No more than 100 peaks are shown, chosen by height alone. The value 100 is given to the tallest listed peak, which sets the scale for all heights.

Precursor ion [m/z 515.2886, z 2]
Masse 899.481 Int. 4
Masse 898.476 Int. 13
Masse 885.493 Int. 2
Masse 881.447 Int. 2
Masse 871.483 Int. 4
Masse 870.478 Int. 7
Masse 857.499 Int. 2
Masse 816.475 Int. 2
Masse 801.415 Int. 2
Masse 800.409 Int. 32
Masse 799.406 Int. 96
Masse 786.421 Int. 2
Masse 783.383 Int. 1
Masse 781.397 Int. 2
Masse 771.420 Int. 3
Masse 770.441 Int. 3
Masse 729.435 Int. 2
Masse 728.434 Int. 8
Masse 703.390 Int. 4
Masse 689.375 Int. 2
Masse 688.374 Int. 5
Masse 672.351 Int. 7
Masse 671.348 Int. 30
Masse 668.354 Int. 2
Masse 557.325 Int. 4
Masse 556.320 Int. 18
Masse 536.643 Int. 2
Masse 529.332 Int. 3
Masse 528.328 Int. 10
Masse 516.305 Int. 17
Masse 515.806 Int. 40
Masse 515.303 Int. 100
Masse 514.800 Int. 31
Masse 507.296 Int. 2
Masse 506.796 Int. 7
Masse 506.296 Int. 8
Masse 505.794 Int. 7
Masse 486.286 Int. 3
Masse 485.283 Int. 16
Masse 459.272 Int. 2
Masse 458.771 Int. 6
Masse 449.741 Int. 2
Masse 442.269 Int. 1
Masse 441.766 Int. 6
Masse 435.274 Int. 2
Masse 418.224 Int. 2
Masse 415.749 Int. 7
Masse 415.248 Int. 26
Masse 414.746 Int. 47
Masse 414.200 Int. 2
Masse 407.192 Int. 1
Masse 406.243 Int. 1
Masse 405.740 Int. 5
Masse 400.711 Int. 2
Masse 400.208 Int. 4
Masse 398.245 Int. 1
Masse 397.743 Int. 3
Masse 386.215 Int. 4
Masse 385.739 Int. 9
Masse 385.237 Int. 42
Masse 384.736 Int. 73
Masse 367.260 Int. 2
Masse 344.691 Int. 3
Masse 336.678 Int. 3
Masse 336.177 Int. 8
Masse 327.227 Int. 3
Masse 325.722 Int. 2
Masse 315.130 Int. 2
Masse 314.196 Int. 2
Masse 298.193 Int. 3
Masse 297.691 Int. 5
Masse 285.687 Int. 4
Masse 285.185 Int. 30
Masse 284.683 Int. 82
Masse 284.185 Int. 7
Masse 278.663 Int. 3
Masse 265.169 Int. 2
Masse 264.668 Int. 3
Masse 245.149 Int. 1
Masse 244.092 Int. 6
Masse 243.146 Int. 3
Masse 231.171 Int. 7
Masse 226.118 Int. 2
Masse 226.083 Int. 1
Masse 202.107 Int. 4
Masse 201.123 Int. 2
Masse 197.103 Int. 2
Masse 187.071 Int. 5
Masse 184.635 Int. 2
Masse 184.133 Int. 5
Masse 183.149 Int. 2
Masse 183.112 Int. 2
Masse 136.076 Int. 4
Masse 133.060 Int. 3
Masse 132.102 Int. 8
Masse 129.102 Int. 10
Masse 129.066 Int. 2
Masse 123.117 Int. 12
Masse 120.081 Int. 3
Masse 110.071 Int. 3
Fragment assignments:
132.102  y1 +L
231.171  y2 +V
386.215  b3 +RQT
485.283  b4 +V
243.146  b4 2+
556.320  b5 +A
278.663  b5 2+
671.348  b6 +D
336.177  b6 2+
799.406  b7 +Q
400.208  b7 2+
898.476  b8 +V
449.741  b8 2+
781.397  b7-H2O
881.447  b8-NH3
528.328  a5
870.478  a8
315.130  internal-ADQ
414.200  internal-VADQ
336.678  b6 2+ isotope
400.711  b7 2+ isotope
486.286  b4 isotope
529.332  a5 isotope
557.325  b5 isotope
672.351  b6 isotope
800.409  b7 isotope
801.415  b7 2nd isotope
871.483  a8 isotope
899.481  b8 isotope
Sequence: RQTVADQVL - near certain
Elemental formula: C43H76N14O15 | Monoisotopic mass: 1028.5615 Da | Intensity explained: 30% | Bonds covered: 6 of 8 | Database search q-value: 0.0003 | Protein match: Eukaryotic translation initiation factor 6 (EIF6, P56537) | Protein positions: 139-147 | Species: Homo sapiens | Measured neutral mass: 1028.563 Da | Order taken from the database: R1-T3

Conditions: The sample was obtained from Homo sapiens. The study maps HLA class I peptides presented by primary hepatocytes isolated from liver tissue of patients with HBV infection and/or hepatocellular carcinoma, to find HBV-derived and tumour-associated antigen peptides for immunotherapy. Hepatocytes from tumour-free and tumour tissues were isolated without perfusion, HLA-I complexes were immunoprecipitated, and the eluted peptides were identified by LC-MS/MS. Experimental condition: extract: HLA-I bound peptides (immunoprecipitation). Enzyme field: none; sample not digested. Spectra were recorded on Orbitrap Fusion Lumos using HCD fragmentation.